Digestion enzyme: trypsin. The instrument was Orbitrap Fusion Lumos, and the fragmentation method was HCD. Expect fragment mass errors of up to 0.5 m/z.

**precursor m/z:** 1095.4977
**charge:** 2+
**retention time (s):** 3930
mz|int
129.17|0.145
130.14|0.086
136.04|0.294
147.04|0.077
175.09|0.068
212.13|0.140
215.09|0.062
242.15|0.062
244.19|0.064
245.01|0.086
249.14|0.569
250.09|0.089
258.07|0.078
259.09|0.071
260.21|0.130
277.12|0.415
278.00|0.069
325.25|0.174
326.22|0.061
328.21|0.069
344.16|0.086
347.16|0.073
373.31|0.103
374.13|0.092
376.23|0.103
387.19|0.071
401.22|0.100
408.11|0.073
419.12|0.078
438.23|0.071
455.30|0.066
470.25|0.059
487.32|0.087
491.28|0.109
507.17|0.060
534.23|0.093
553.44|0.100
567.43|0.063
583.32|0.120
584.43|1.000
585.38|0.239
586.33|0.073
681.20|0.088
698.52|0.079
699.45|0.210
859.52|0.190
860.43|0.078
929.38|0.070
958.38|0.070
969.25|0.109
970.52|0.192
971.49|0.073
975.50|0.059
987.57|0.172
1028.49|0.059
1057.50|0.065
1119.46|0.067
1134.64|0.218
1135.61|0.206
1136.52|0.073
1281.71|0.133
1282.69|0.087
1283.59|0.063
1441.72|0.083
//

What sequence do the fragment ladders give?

With a charge of 2+, the precursor at m/z 1095.4977 amounts to 2188.981 Da as a neutral molecule.

y ladder, read from the C-terminal end, beginning with water plus a proton (19.018):
y1 147.04: +128.02 = K/Q
y2 260.21: +113.17 = L/I
y3 373.31: +113.10 = L/I
y4 487.32: +114.01 = N
y5 584.43: +97.11 = P
y6 699.45: +115.02 = D
y7 859.52: +160.07 = C(+57.02)
y8 987.57: +128.05 = K/Q
y9 1134.64: +147.07 = F
y10 1281.71: +147.07 = F
y11 1441.72: +160.01 = C(+57.02)
Last y -> MH+ (whole peptide): 748.27 = an unassigned stretch

b series read N-terminus first; origin at a proton (1.007):
b2 277.12: +276.11 = a gap that could be E + F, or E + M(+15.99), or L/I + Y
b3 376.23: +99.11 = V
b4 491.28: +115.05 = D

Between the cleavages of b 491.28 and y 1441.72, by the precursor mass: 258.00 = a gap consistent with E + E

Putting the steps together: <gap 276.11>VD<gap 258.00>C(+57.02)FF(K/Q)C(+57.02)DPNLL(K/Q). This is not a full sequence. I and L are not distinguished.

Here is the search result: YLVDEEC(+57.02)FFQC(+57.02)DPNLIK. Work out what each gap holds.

Gap 276.11 -> YL (276.147)
Gap 258.00 -> EE (258.085)
Total: 2188.981 Da calculated, 2188.981 Da from the precursor.

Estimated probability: 0.99
Peak identities:
147.04	y1+
260.21	y2+
373.31	y3+
487.32	y4+
584.43	y5+
699.45	y6+
859.52	y7+
987.57	y8+
1134.64	y9+
1281.71	y10+
1441.72	y11+
277.12	b2+
376.23	b3+
491.28	b4+
129.17	y1-H2O+
242.15	y2-H2O+
470.25	y4-NH3+
567.43	y5-NH3+
970.52	y8-NH3+
249.14	a2+
1028.49	a8+
585.38	y5+ M+1
860.43	y7+ M+1
971.49	y8-NH3+ M+1
1282.69	y10+ M+1